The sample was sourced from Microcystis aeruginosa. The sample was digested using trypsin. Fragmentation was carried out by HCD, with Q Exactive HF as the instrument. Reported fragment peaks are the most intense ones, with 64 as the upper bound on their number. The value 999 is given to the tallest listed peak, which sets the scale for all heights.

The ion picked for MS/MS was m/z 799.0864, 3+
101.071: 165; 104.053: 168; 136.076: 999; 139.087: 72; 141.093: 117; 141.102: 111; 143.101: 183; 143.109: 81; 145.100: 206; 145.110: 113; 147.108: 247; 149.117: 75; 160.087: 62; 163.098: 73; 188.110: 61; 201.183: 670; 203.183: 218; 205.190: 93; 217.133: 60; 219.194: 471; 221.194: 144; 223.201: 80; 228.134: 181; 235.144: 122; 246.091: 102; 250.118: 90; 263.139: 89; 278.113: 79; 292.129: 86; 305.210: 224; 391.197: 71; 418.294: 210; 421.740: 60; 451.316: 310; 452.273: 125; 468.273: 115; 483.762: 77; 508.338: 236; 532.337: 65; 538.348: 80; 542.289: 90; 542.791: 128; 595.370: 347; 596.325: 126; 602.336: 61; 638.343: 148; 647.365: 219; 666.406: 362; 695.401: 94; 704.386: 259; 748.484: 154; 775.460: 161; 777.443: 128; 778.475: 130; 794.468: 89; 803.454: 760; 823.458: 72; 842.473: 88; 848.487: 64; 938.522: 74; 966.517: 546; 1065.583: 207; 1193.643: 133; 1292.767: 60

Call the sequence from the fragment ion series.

The neutral mass is 2394.237 Da for the 3+ precursor at m/z 799.0864.

Series: y; read from: C-terminus; start: water plus a proton (19.018):
y1 451.316: +432.298 = K(+304.21)
y2 508.338: +57.022 = G
y3 595.370: +87.032 = S
y4 666.406: +71.036 = A
y5 794.468: +128.062 = Q
From the final y ion to the full peptide (MH+): 1600.78 = a gap (residues unknown)

b series (read from the N-terminus; start 1.007, a proton):
b1 418.294: +417.287 = L/I with the terminal +304.21
b2 532.337: +114.043 = N
b3 647.365: +115.028 = D
b4 704.386: +57.021 = G
b5 803.454: +99.068 = V
b6 966.517: +163.063 = Y
b7 1065.583: +99.066 = V
b8 1193.643: +128.060 = Q

b 1193.643 plus y 794.468 differs from the neutral mass plus two protons by 408.14 = a gap (residues unknown)

These steps get as far as [+304.2054]-LNDGVYVQ{408.14}QASGK[+304.2054], leaving the gaps open. Read L as L or I.

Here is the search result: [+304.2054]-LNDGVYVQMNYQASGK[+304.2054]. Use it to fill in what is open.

MNY weighs 408.147, for the gap of 408.14.
Its calculated mass is 2394.246 Da, and the precursor gives 2394.237.

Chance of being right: 0.99
Assigned peaks: [(101.07, "Q immonium"), (104.05, "M immonium"), (136.08, "Y immonium"), (228.13, "VQ internal"), (235.14, "VY-CO internal"), (246.09, "MN internal"), (250.12, "NY-CO internal"), (263.14, "VY internal"), (278.11, "NY internal"), (292.13, "YQ internal"), (305.21, "intact tag"), (391.20, "YVQ internal"), (418.29, "b(1)"), (451.32, "y(1)"), (508.34, "y(2)"), (532.34, "b(2)"), (595.37, "y(3)"), (647.37, "b(3)"), (666.41, "y(4)"), (704.39, "b(4)"), (775.46, "a(5)"), (777.44, "y(5)-NH3"), (794.47, "y(5)"), (803.45, "b(5)"), (938.52, "a(6)"), (966.52, "b(6)"), (1065.58, "b(7)"), (1193.64, "b(8)")]